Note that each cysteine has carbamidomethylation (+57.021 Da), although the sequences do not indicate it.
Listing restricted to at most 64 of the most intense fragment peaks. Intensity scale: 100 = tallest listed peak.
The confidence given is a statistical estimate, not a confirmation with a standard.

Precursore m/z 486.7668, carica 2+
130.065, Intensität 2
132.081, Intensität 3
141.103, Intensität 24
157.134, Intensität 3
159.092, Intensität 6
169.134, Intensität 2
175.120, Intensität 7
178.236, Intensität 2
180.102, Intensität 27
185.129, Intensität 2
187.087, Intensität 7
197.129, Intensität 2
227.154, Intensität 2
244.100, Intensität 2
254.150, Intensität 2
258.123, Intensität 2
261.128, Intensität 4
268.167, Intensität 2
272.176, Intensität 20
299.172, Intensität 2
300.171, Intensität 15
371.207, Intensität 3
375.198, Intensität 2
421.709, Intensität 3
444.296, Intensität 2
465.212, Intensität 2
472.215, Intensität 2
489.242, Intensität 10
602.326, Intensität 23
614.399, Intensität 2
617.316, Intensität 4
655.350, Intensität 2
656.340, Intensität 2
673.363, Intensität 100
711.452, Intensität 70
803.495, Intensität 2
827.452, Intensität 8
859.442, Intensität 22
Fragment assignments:
mz,ion
175.120,y1
375.198,y3
489.242,y4
602.326,y5
673.363,y6
859.442,y7
300.171,b2
371.207,b3
472.215,y4-NH3
655.350,y6-H2O
656.340,y6-NH3
421.709,y7-NH3++
272.176,a2
157.134,int AL-CO
185.129,int AL
258.123,int WA
299.172,int ALN
159.092,Imm-W
Peptide matches:
  LWALNAER, 0.99
Mods: none
Chemical formula: C44H69N13O12
Monoisotopic mass: 971.5189 Da
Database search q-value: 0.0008
Observed mass: 971.519 Da

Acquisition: Organisms in this study: Spodoptera frugiperda and Trichoplusia ni. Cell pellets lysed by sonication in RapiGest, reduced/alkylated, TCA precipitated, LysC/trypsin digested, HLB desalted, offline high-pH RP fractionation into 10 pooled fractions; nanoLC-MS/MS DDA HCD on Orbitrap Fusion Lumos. Conditions of this sample: strain: High Five; material: cells; extract: tryptic peptides, high pH reversed-phase prefractionated; method: MaxQuant Andromeda peak list, HCD FTMS. Proteolysis was carried out with trypsin. Charge deconvolution was applied to those fragments whose charge was readable.